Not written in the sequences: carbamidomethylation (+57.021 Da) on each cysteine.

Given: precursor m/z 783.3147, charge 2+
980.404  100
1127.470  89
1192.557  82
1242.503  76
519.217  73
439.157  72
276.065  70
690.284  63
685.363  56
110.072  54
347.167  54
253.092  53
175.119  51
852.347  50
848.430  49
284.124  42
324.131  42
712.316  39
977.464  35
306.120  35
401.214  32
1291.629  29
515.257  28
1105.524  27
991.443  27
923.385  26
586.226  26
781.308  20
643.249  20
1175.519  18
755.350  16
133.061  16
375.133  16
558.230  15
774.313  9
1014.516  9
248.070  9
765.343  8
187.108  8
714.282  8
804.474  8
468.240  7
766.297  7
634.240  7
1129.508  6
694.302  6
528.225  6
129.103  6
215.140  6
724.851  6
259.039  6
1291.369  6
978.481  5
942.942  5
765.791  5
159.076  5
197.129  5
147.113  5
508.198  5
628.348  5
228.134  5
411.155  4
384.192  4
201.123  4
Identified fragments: y1 at 175.12, y3 at 347.17, y5 at 519.22, y6 at 634.24, y7 at 781.31, y8 at 852.35, y9 at 923.39, y10 at 980.40, y11 at 1127.47, y12 at 1242.50, y13²⁺ at 690.28, b3 at 324.13, b4 at 439.16, b5 at 586.23, b6 at 643.25, b7 at 714.28, b3-H2O at 306.12, a2 at 159.08, a5 at 558.23, precursor-H2O²⁺ at 774.31, HD internal at 253.09, H immonium at 110.07
Proposed peptide: GEHDFGAAFDGDGDR [99%]
Modifications: none
Calculated mass: 1564.6179 Da
Mass error: -1.9 ppm
Bonds covered: 11 of 14
Source protein: Phosphoglucomutase-1 (PGM1, P36871)
Protein positions: 279-293
Protein's organism: Homo sapiens
Order not shown by the fragments: G1-E2, G11-D12, G13-D14

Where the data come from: Species: Homo sapiens. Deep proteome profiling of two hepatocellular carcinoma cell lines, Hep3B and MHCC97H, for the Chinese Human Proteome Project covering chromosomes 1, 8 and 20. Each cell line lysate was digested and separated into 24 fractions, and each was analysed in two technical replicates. Experimental condition: run type: fraction series; strain: Hep3B; material: cells; health: hepatocellular carcinoma; method: Q Exactive, data-dependent LC-MS/MS; fraction: fraction 17. Note that fragmentation was by HCD.